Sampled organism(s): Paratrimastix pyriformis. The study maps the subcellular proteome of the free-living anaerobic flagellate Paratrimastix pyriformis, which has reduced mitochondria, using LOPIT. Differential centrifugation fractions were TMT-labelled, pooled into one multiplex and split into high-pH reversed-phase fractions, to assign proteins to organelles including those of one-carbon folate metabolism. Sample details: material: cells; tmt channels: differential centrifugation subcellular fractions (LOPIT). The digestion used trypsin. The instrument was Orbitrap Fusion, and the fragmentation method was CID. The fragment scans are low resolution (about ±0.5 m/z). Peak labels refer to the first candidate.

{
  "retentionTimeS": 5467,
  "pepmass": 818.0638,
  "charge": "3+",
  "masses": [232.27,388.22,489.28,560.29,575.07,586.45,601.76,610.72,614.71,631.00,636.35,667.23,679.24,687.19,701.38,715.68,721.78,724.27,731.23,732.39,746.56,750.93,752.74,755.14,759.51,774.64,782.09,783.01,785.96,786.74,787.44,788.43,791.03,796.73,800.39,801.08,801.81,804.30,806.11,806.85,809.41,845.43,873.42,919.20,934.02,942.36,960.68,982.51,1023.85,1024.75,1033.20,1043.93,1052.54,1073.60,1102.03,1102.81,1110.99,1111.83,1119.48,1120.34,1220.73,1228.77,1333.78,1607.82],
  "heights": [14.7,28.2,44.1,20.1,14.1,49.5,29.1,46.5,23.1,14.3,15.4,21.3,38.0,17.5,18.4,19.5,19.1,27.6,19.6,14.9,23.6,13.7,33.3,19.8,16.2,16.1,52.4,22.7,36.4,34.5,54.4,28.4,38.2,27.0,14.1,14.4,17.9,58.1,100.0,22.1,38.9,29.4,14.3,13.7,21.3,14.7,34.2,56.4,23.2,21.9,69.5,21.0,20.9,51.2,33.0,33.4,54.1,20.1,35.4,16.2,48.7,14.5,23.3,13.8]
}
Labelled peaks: 232.27 y2 | 388.22 y4 | 489.28 y5 | 788.43 y8 | 845.43 y9 | 1119.48 y11 | 560.29 y11++ | 934.02 y18++ | 586.45 b4 | 701.38 b5 | 873.42 b7 | 1073.60 b9 | 1220.73 b10 | 1333.78 b11 | 667.23 b11++ | 724.27 b12++ | 1607.82 b13 | 804.30 b13++ | 982.51 b17++ | 1033.20 b18++ | 1110.99 b20++ | 1102.03 b20-H2O++ | 960.68 y19-H2O++ or b8 | 1052.54 b19-H2O++ or y21-H2O++ | 1120.34 y11 M+1
Possible identities: {"(+229.16)-TALADGDSIM(+15.99)INC(+57.02)GGNQTGVGR": "very strong"}
Modifications: a TMT 6/10/11-plex tag on the N-terminus, oxidation on M10 and carbamidomethylation on C13
Theoretical neutral mass: 2451.1685 Da
Error: +0.4 ppm
Intensity explained: 45%
Backbone bonds with an ion: 12 of 21
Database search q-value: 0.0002
Source protein: HECT E3 ubiquitin ligase (PAPYR_11101, A0ABQ8U8Q8)
Protein's organism: Paratrimastix pyriformis
Order taken from the database: T1-A4, G6-D7, S8-I9, G15-Q17, G19-V20, G21-R22